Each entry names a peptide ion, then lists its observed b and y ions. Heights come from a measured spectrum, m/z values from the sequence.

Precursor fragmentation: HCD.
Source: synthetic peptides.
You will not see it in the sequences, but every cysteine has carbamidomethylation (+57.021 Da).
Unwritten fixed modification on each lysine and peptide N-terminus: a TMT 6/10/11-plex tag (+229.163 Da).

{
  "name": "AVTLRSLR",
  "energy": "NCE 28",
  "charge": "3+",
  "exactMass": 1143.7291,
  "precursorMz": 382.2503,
  "mass": [175.119,188.121,266.172,288.203,301.207,322.714,373.238,375.235,385.758,400.276,422.772,429.274,485.816,501.323,531.336,614.407,644.420,745.468,844.536],
  "y": [71,2,5,13,50,11,8,80,40,98,22,42,37,100,2,14,2,2,2],
  "ann": ["y(1)","y(3)++","y(4)++","y(2)","b(1)","y(5)++","y(6)++","y(3)","b(5)++","b(2)","y(7)++","b(6)++","b(7)++","b(3)","y(4)","b(4)","y(5)","y(6)","y(7)"]
}

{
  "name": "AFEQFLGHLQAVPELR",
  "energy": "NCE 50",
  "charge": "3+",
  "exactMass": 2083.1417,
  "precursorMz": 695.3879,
  "mass": [175.119,288.203,301.207,417.246,448.276,514.298,577.318,580.309,613.367,684.404,705.377,812.462,852.445,925.547,965.529,1022.551,1119.627],
  "y": [55,55,66,2,59,22,100,2,5,9,96,8,31,7,9,13,2],
  "ann": ["y(1)","y(2)","b(1)","y(3)","b(2)","y(4)","b(3)","b(8)++","y(5)","y(6)","b(4)","y(7)","b(5)","y(8)","b(6)","b(7)","y(10)"]
}

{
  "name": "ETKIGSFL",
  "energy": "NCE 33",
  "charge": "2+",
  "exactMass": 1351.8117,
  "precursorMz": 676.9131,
  "mass": [132.102,279.170,359.213,460.260,465.805,494.316,536.308,537.832,611.366,817.518,893.566,930.602,987.624,994.613,1074.656],
  "y": [2,9,40,10,51,36,2,88,100,3,5,2,2,13,2],
  "ann": ["y(1)","y(2)","b(1)","b(2)","b(4)++","b(5)++","y(5)","b(6)++","b(7)++","b(3)","y(6)","b(4)","b(5)","y(7)","b(6)"]
}

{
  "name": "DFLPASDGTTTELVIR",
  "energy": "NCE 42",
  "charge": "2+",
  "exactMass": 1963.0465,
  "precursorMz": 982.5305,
  "mass": [175.119,288.203,345.197,387.271,492.266,500.355,605.350,629.398,702.402,730.446,773.440,831.493,975.498,989.563,1032.520,1104.589,1191.622,1262.659,1359.711,1464.706],
  "y": [24,5,100,3,64,13,32,2,2,3,4,2,4,21,1,2,2,2,9,1],
  "ann": ["y(1)","y(2)","b(1)","y(3)","b(2)","y(4)","b(3)","y(5)","b(4)","y(6)","b(5)","y(7)","b(7)","y(9)","b(8)","y(10)","y(11)","y(12)","y(13)","b(12)"]
}

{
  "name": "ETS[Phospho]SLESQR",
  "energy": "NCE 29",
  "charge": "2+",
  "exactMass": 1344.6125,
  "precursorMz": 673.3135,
  "mass": [175.119,303.178,359.213,390.210,460.260,519.252,632.336,714.291,719.368,827.375,886.367,956.418,987.414,1171.508],
  "y": [56,15,45,100,14,31,16,6,74,13,4,32,4,7],
  "ann": ["y(1)","y(2)","b(1)","y(3)","b(2)","y(4)","y(5)","b(4)","y(6)","b(5)","y(7)","b(6)","y(8)","b(8)"]
}

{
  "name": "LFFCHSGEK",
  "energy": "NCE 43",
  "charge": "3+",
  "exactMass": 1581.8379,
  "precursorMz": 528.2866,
  "mass": [343.254,376.276,393.719,467.744,473.734,490.323,505.318,511.260,562.340,637.391,649.372,786.431,797.422],
  "y": [63,33,3,1,1,100,11,2,42,52,55,5,21],
  "ann": ["b(1)","y(1)","y(5)++","b(5)++","y(6)++","b(2)","y(2)","b(6)++","y(3)","b(3)","y(4)","y(5)","b(4)"]
}

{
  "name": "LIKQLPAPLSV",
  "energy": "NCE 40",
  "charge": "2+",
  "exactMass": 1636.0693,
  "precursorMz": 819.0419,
  "mass": [118.086,205.118,318.202,343.254,415.255,456.338,527.873,576.399,583.345,611.918,660.444,716.986,813.596,941.655,1054.739,1151.792,1222.829],
  "y": [1,10,3,22,17,13,100,13,2,44,2,3,11,18,10,2,4],
  "ann": ["y(1)","y(2)","y(3)","b(1)","y(4)","b(2)","b(5)++","b(6)++","y(6)","b(7)++","b(8)++","b(9)++","b(3)","b(4)","b(5)","b(6)","b(7)"]
}

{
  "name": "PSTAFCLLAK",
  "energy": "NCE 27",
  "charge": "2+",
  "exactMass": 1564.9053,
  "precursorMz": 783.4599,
  "mass": [376.276,414.255,447.313,515.303,560.397,586.340,673.481,733.408,833.512,893.439,980.580,1006.523,1051.617,1119.607,1152.665],
  "y": [100,22,73,35,43,42,20,41,37,25,31,23,20,34,14],
  "ann": ["y(1)","b(2)","y(2)","b(3)","y(3)","b(4)","y(4)","b(5)","y(5)","b(6)","y(6)","b(7)","y(7)","b(8)","y(8)"]
}

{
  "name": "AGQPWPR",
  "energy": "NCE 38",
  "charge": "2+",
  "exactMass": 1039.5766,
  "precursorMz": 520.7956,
  "mass": [175.119,272.172,301.207,358.229,486.287,555.304,583.340,683.362,740.384,769.419],
  "y": [14,18,9,10,100,14,8,2,11,23],
  "ann": ["y(1)","y(2)","b(1)","b(2)","b(3)","y(4)","b(4)","y(5)","y(6)","b(5)"]
}